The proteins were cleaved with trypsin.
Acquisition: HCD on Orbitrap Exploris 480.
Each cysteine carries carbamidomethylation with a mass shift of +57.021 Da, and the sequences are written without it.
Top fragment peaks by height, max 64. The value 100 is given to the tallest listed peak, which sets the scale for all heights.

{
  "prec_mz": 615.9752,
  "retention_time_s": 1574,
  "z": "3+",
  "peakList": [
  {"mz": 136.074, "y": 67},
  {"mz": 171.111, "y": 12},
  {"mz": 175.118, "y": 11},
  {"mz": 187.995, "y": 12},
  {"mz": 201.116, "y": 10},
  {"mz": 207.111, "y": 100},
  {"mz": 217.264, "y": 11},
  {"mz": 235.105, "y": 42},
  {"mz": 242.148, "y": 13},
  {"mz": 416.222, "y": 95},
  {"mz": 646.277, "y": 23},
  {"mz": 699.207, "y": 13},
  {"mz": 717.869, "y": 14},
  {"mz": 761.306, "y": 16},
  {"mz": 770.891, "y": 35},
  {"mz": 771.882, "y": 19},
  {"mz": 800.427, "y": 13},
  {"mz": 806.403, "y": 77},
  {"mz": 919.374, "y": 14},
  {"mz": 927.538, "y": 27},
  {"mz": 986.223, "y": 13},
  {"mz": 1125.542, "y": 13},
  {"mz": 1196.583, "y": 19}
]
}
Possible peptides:
#1 AYAGVRPLVASDDDPSGR (fairly confident, 90%)
Mods: none
Calculated mass: 1844.9017 Da
Share of listed intensity explained: 77%
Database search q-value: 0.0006
Measured neutral mass: 1844.904 Da
Identified fragments: [(175.118, "y1"), (416.222, "y4"), (646.277, "y6"), (761.306, "y7"), (919.374, "y9"), (770.891, "y15^2+"), (806.403, "y16^2+"), (235.105, "b2"), (927.538, "b9"), (207.111, "a2"), (171.111, "internal VA"), (136.074, "imm Y")]